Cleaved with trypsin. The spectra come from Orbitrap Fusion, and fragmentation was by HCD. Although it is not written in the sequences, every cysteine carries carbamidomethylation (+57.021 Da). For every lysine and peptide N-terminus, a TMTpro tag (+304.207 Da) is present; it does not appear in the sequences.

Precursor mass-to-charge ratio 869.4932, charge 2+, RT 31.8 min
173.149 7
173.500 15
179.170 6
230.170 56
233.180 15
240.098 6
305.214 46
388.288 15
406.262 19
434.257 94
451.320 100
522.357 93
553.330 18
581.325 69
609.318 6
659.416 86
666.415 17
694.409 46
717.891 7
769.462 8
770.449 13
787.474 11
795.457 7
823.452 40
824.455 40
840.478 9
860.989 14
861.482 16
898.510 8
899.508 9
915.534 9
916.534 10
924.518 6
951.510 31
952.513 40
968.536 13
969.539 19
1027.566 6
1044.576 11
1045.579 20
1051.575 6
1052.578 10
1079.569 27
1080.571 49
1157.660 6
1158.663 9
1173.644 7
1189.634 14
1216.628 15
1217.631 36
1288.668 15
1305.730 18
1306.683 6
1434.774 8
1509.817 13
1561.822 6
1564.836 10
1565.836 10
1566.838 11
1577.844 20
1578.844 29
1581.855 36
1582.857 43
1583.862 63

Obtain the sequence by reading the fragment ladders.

Precursor at m/z 869.4932 and 2+, hence neutral mass 1736.972 Da.

y-ion ladder, read starting at the C-terminus, from H2O plus a proton (19.018):
y1 451.320: +432.302 = K(+304.21)
y2 522.357: +71.037 = A
y3 659.416: +137.059 = H
y4 787.474: +128.058 = Q
y5 915.534: +128.060 = Q
y6 1044.576: +129.042 = E
y7 1157.660: +113.084 = L/I
The gap from the last y ion to the whole peptide (MH+) is 580.32, which corresponds to possibly E + F, after taking off the terminal +304.21

b series from the N-terminal end, starting value H+ (1.007):
b1 434.257: +433.250 = E with the terminal +304.21
b2 581.325: +147.068 = F
b3 694.409: +113.084 = L/I
b4 823.452: +129.043 = E
b5 951.510: +128.058 = Q
b6 1079.569: +128.059 = Q
b7 1216.628: +137.059 = H
Last b ion to whole peptide (MH+, less water): 503.34 = possibly A + K(+304.21)

Peptide matched to the spectrum: EFIEQQHAK, computed mass 1736.971 Da. The steps do not tell L from I, so the letters chosen there are not shown by the ladders.

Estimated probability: 99%
Fragment annotation: 451.320 [y1]; 434.257 [b1]; 522.357 [y2]; 659.416 [y3]; 581.325 [b2]; 694.409 [b3]; 305.214 [cleaved tag]; 824.455 [b4 13C]; 823.452 [b4]; 951.510 [b5]; 1079.569 [b6]; 406.262 [a1]; 553.330 [a2]; 666.415 [a3]; 1216.628 [b7]; 770.449 [y4-NH3]; 1044.576 [y6]; 787.474 [y4]; 916.534 [y5 13C]; 915.534 [y5]; 899.508 [y5-NH3 13C]; 769.462 [y4-H2O]; 898.510 [y5-NH3]; 795.457 [a4]; 1157.660 [y7]; 1051.575 [a6]